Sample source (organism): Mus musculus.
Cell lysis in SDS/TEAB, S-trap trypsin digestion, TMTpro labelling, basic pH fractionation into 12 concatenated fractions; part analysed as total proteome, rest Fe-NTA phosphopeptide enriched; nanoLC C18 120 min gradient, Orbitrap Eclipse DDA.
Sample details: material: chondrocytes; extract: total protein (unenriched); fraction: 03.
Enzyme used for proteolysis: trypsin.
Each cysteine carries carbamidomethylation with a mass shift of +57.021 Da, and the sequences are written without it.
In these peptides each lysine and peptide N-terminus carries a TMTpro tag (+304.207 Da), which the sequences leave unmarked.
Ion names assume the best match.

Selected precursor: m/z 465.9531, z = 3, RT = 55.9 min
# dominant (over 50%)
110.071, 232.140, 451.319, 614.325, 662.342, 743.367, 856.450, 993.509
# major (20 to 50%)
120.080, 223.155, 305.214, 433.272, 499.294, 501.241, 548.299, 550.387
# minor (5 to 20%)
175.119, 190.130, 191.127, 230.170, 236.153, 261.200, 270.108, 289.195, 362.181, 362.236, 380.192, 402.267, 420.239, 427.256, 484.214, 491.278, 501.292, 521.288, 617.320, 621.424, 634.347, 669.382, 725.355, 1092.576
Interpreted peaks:
tag ion: 305.214
b1: 433.272
y1: 451.319
b2: 548.299
y2: 550.387
y3: 621.424
a3: 634.347
b3: 662.342
Best hit: QDNIAVK
Certainty: 99%
Elemental formula: C49[13C]14H108N12[15N]4O18 | Calculated mass: 1394.8379 Da | Bonds covered: 6 of 6 | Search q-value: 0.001 | From protein: AP-3 complex subunit delta-1 (Ap3d1, O54774) | Neutral mass: 1394.837 Da